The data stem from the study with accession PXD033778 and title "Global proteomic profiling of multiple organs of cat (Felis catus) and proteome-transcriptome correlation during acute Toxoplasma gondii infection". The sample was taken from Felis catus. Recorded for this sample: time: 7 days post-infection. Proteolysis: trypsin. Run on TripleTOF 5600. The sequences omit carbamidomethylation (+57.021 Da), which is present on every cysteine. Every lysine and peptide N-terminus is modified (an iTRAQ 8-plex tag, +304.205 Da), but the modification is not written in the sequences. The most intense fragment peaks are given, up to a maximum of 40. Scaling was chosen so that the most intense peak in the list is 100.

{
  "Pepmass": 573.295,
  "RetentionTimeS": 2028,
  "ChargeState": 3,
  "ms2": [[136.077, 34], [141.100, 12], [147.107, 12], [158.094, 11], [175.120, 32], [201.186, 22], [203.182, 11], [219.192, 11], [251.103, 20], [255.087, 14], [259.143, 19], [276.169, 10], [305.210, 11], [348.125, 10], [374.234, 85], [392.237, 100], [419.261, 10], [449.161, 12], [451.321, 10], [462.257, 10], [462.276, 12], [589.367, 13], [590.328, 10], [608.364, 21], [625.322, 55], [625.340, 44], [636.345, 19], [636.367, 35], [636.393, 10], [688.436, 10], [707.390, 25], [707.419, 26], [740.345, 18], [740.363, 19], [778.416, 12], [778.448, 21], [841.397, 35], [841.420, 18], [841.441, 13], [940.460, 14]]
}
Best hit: SQPPYTDYVSTR
How sure: near certain, 99%
Runners-up: none
Modifications: only the fixed ones
Elemental formula: C69[13C]7H116N19[15N]O25
Explained intensity: 39%
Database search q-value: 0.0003
Protein: Protein kinase domain-containing protein (MAK, A0ABI7YFW3)
Protein's organism: Felis catus
Precursor neutral mass: 1716.863 Da
Stretches of unproven order: Q2-Y5, V9-S10
Interpreted peaks: 175.120 [y1], 276.169 [y2], 462.276 [y4], 625.322 [y5], 740.363 [y6], 841.397 [y7], 392.237 [b1], 158.094 [y1-NH3], 259.143 [y2-NH3], 589.367 [a3], 136.077 [immonium Y]